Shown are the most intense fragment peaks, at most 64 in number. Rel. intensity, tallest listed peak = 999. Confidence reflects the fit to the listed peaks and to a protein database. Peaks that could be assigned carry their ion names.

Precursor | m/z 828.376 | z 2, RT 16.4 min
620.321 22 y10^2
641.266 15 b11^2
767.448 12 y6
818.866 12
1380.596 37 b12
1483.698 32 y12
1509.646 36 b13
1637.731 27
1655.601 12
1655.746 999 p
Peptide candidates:
- GDEDIDEDRHVVEK - 0.90
Modified residues: none; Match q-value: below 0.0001; Order taken from the database: G1-D2, E3-D4, I5-D8, R9-V11

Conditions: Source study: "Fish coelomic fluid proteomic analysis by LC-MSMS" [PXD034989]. The protein sample was treated with trypsin for digestion. The measurements were made on timsTOF Pro.